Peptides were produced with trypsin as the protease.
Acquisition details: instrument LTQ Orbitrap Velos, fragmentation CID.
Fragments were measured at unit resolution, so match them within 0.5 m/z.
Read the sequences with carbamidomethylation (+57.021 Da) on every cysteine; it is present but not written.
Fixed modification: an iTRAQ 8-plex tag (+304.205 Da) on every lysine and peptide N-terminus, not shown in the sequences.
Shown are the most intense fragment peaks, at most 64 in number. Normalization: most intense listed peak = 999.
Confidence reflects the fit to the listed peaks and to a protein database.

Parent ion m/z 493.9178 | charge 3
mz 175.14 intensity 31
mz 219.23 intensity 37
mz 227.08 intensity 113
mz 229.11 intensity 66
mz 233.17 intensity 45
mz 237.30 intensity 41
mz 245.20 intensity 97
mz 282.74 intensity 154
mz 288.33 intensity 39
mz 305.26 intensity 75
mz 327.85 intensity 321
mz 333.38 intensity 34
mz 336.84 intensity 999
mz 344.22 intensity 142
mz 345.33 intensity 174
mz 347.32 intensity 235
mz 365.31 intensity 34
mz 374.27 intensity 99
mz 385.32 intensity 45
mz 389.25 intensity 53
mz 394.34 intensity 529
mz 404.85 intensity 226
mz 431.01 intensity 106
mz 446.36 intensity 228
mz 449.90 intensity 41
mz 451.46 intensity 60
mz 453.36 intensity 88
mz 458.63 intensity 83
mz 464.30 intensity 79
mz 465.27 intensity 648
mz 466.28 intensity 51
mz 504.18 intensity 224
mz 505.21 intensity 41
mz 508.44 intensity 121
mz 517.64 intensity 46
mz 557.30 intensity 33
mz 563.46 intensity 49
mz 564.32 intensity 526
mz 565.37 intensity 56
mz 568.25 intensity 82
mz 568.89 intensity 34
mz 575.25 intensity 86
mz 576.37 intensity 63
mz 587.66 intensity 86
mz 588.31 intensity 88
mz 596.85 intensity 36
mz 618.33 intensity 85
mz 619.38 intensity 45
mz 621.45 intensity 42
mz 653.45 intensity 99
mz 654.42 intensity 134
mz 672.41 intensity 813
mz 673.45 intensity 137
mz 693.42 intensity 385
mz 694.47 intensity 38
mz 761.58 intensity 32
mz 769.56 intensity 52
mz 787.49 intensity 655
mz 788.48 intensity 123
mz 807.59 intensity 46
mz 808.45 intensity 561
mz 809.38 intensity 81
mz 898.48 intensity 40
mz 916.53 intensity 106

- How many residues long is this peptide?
  It has 10 residues.

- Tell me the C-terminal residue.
  Arginine, i.e. R.

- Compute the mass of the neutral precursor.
  1478.732 Da, obtained as 3 × (m/z − 1.00728).

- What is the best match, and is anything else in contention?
  1. CVEDPETGLR, 99%

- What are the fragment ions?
  y1 (175.14); b2++ (282.74); y6-H2O++ (327.85); y6++ (336.84); y3 (345.33); b3++ (347.32); y7++ (394.34); b4++ (404.85); y4 (446.36); b5++ (453.36); y8++ (458.63); b1 (465.27); b1 13C (466.28); y9++ (508.44); b2 (564.32); b2 13C (565.37); b7++ (568.25); y5 (575.25); b8++ (596.85); b9++ (653.45); y6-H2O (654.42); y6 (672.41); y6 13C (673.45); b3 (693.42); b3 13C (694.47); y7 (787.49); y7 13C (788.48); b4 (808.45); b4 13C (809.38); y8-H2O (898.48); y8 (916.53)

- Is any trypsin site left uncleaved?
  No.

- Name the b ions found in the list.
  b1, b2, b3, b4, b5, b7, b8 and b9.